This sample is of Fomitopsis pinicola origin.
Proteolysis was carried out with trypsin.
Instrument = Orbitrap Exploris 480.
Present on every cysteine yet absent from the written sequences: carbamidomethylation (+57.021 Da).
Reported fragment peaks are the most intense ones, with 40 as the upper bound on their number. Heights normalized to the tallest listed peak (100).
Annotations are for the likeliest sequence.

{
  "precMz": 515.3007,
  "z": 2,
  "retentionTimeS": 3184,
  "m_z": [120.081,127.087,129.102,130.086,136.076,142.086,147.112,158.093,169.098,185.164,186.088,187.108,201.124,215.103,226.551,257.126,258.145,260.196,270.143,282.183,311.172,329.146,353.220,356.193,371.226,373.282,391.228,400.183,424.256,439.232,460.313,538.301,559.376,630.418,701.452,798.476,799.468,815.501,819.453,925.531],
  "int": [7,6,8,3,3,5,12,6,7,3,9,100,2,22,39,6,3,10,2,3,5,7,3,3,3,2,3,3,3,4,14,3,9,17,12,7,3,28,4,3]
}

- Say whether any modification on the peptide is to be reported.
  No, none.

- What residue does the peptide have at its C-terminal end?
  K, that is, lysine.

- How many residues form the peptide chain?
  Peptide length = 10 residues.

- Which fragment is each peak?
  y1-H2O (129.10), y1-NH3 (130.09), y1 (147.11), internal NA-CO (158.09), internal NA (186.09), a2 (187.11), internal SI (201.12), b2 (215.10), internal NAA (257.13), internal AVS (258.15), y2 (260.20), b3 (329.15), internal VNAA (356.19), internal AVSI (371.23), y3 (373.28), b4 (400.18), y4 (460.31), y5 (559.38), y6 (630.42), y7 (701.45), y8-NH3 (798.48), y8 (815.50)

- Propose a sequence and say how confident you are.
  DVNAAVSIIK
Assignment confidence: secure
Competing matches: n/a

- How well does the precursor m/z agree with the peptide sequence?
  The calculated m/z is 515.3006, so the error is +0.2 ppm.

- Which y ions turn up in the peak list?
  y1, y2, y3, y4, y5, y6, y7 and y8.